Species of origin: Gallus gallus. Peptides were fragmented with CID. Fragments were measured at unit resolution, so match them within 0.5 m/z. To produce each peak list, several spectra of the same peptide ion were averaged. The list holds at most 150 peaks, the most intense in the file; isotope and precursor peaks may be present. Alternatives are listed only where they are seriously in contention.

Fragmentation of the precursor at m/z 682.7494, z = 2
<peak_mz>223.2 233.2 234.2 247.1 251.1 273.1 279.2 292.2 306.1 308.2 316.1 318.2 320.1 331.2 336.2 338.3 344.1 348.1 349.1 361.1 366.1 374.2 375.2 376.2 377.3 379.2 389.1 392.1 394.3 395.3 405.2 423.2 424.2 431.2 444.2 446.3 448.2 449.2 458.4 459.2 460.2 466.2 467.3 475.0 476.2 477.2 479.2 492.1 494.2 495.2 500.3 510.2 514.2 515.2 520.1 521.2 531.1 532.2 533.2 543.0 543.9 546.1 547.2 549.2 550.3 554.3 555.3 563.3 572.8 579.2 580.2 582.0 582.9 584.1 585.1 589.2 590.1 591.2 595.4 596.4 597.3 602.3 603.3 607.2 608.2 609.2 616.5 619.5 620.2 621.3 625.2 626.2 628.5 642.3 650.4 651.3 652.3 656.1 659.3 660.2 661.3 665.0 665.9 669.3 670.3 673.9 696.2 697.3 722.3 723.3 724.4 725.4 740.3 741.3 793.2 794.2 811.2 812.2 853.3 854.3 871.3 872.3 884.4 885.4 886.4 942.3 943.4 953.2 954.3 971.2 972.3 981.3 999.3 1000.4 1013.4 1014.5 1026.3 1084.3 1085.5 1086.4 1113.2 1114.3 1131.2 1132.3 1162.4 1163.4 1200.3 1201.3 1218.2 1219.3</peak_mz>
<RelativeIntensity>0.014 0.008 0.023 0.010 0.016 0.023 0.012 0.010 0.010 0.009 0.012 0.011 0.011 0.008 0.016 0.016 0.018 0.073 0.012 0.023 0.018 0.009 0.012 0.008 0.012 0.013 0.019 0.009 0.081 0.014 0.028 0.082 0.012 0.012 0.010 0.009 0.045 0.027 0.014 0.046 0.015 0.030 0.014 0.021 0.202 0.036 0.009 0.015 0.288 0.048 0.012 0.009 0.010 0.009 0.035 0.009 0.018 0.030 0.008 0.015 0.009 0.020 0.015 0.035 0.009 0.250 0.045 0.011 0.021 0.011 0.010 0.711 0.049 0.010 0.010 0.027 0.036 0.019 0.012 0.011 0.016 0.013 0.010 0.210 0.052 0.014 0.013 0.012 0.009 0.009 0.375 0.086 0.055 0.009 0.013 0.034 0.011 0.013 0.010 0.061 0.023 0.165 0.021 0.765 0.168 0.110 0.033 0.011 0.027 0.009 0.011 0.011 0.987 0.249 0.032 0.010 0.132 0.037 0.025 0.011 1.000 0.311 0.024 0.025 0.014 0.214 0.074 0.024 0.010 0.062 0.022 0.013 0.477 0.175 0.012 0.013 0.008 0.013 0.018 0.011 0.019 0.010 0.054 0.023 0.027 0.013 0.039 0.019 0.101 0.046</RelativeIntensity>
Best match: DSYGAMADC[+57.0215]C[+57.0215]SK - near certain, 99%
PTMs: carbamidomethylation on C9 and carbamidomethylation on C10
Chemical formula: C52H81N15O22S3
Monoisotopic mass: 1363.4843 Da
Intensity explained: 82%
Bond coverage: 10 of 11
Residues the ladder does not order: D1-S2
Fragment matches:
234.2 → y2
348.1 → b3-H2O
394.3 → y3
395.3 → y3 13C
405.2 → b4-H2O
423.2 → b4
424.2 → b4 13C
466.2 → a5
476.2 → b5-H2O
477.2 → b5-H2O 13C
494.2 → b5
495.2 → b5 13C
554.3 → y4
555.3 → y4 13C
582.0 → y10(2+)
607.2 → b6-H2O
608.2 → b6-H2O 13C
625.2 → b6
626.2 → b6 13C
651.3 → y5-H2O
652.3 → y5-H2O 13C
669.3 → y5
670.3 → y5 13C
673.9 → prec-H2O(2+)
696.2 → b7
697.3 → b7 13C
722.3 → y6-H2O
723.3 → y6-H2O 13C
740.3 → y6
741.3 → y6 13C
793.2 → b8-H2O
794.2 → b8-H2O 13C
811.2 → b8
812.2 → b8 13C
853.3 → y7-H2O
854.3 → y7-H2O 13C
871.3 → y7
872.3 → y7 13C
942.3 → y8
953.2 → b9-H2O
954.3 → b9-H2O 13C
971.2 → b9
972.3 → b9 13C
999.3 → y9
1000.4 → y9 13C
1131.2 → b10
1132.3 → b10 13C
1162.4 → y10
1163.4 → y10 13C
1200.3 → b11-H2O
1201.3 → b11-H2O 13C
1218.2 → b11
1219.3 → b11 13C